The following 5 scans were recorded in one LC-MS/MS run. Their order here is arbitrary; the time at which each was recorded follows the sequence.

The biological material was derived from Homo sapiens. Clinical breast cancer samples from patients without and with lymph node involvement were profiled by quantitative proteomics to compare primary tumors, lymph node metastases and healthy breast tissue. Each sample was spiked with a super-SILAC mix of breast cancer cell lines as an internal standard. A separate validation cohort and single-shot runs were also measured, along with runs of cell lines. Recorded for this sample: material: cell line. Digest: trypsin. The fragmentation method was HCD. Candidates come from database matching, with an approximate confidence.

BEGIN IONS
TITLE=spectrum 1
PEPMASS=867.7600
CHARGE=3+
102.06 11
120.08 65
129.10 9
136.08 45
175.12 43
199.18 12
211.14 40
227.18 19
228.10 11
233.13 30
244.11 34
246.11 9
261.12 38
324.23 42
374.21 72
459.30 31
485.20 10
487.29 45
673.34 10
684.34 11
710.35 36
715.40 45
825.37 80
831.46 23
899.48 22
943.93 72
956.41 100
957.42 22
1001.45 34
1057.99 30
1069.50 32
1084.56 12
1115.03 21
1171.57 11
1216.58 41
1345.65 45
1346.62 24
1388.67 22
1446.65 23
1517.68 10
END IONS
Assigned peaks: 102.06 [E immonium] | 120.08 [F immonium] | 136.08 [Y immonium] | 175.12 [y1] | 199.18 [int(LI-CO)] | 211.14 [int(PL)] | 227.18 [int(LI)] | 233.13 [a2] | 261.12 [b2] | 324.23 [int(PLI)] | 374.21 [b3] | 459.30 [a4] | 487.29 [b4] | 710.35 [y5] | 715.40 [b6] | 825.37 [y6] | 899.48 [b8] | 943.93 [y16(2+)] | 956.41 [y7] | 1001.45 [y17(2+)] | 1057.99 [y18(2+)] | 1069.50 [y8] | 1084.56 [b10] | 1216.58 [y9] | 1446.65 [y11] | 1517.68 [y12]
Proposed peptide: YPLIIDPSGQATEFIMN(deam)EYKDR (confident, 98%)
Retention time: 172.8 min

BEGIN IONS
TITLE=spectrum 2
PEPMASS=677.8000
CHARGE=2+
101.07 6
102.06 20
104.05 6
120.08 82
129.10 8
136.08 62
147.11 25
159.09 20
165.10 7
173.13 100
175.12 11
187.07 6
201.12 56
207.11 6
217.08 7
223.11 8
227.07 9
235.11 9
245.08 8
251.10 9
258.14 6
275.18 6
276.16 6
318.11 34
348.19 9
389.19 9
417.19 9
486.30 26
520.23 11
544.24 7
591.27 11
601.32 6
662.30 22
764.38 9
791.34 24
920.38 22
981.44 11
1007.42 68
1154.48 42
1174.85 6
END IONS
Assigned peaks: 102.06 [E immonium] | 120.08 [F immonium] | 129.10 [y1-H2O] | 147.11 [y1] | 173.13 [a2] | 187.07 [int(AN(deam))] | 201.12 [b2] | 207.11 [int(FS-CO)] | 217.08 [int(SE)] | 235.11 [int(FS)] | 258.14 [y2-H2O] | 276.16 [y2] | 348.19 [b3] | 520.23 [y4] | 591.27 [y5] | 662.30 [y6] | 791.34 [y7] | 920.38 [y8] | 1007.42 [y9] | 1154.48 [y10]
Proposed peptide: SLFSEEAAN(deam)EEK (probable, 90%)
Probable co-eluting peptide: EDEGC(cam)YDPLEK (2+, m/z 677.78): 245.08 [b2] | 486.30 [y4] | 601.32 [y5] | 764.38 [y6] | 981.44 [y8]
Retention time: 70.2 min

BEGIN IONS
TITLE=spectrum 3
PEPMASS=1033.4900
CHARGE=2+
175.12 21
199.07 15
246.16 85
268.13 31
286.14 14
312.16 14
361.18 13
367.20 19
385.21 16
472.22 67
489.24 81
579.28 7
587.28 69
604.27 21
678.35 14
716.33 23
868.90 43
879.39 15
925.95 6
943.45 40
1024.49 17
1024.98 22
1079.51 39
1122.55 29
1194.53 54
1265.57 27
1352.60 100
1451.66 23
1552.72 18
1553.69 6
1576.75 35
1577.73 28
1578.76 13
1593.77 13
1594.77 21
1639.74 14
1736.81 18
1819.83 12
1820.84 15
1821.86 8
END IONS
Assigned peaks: 175.12 [y1] | 199.07 [b2-H2O] | 268.13 [int(PST-H2O)] | 286.14 [int(PST)] | 312.16 [b3-H2O] | 361.18 [y3] | 385.21 [int(SLPS)] | 472.22 [y4-H2O] | 587.28 [y5] | 716.33 [y6] | 868.90 [y16(2+)] | 879.39 [y7] | 1024.98 [precursor-NH3(2+)] | 1079.51 [y9] | 1194.53 [y10] | 1265.57 [y11] | 1352.60 [y12] | 1552.72 [y14] | 1576.75 [b15] | 1639.74 [y15] | 1736.81 [y16]
Proposed peptide: ESLPSTVSAN(deam)SLYEPEGER (confident, 99%)
Retention time: 106.7 min

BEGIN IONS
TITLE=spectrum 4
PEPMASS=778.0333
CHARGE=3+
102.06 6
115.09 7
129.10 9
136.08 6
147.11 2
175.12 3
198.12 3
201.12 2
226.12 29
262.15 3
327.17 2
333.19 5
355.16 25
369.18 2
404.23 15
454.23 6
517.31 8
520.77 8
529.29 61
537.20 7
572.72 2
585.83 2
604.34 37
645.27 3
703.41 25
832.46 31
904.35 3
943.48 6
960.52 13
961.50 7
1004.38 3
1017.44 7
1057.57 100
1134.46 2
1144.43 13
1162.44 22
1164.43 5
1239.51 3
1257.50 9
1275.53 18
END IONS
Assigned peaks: 102.06 [a1] | 175.12 [y1] | 198.12 [int(PQ-CO)] | 201.12 [int(SI)] | 226.12 [int(PQ)] | 262.15 [y2] | 333.19 [y3] | 355.16 [int(PQE)] | 369.18 [b3-H2O] | 404.23 [y4] | 454.23 [int(PQEV)] | 517.31 [y5] | 520.77 [y10-NH3(2+)] | 529.29 [y10(2+)] | 537.20 [b9-H2O(2+)] | 572.72 [b10-H2O(2+)] | 585.83 [y11(2+)] | 604.34 [y6] | 645.27 [b5] | 703.41 [y7] | 832.46 [y8] | 943.48 [y9-NH3] | 960.52 [y9] | 1004.38 [b8] | 1057.57 [y10] | 1144.43 [b10-H2O] | 1162.44 [b10] | 1257.50 [b11-H2O] | 1275.53 [b11]
Proposed peptide: EEKEEEDDSALPQEVSIAASR (confident, 99%)
Retention time: 88.9 min

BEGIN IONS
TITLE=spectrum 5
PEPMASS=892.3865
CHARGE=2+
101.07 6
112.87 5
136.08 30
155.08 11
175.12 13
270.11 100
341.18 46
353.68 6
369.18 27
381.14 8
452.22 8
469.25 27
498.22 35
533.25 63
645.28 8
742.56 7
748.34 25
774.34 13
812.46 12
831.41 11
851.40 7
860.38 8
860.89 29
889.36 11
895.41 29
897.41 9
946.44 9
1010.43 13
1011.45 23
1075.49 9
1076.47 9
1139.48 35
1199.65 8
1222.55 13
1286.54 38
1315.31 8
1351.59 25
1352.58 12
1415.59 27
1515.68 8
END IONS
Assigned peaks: 101.07 [Q immonium] | 155.08 [b2] | 175.12 [y1] | 270.11 [b3] | 341.18 [a4] | 369.18 [b4] | 469.25 [y4-CH4SO] | 498.22 [b5] | 533.25 [y4] | 748.34 [y6] | 774.34 [b7] | 831.41 [y7-CH4SO] | 860.38 [precursor-CH4SO(2+)] | 889.36 [b8] | 895.41 [y7] | 946.44 [y8-CH4SO] | 1010.43 [y8] | 1075.49 [y9-CH4SO] | 1139.48 [y9] | 1222.55 [y10-CH4SO] | 1286.54 [y10] | 1351.59 [y11-CH4SO] | 1415.59 [y11]
Proposed peptide: PGDVEFEDFSQPM(ox)NR (confident, 99%)
Retention time: 99.6 min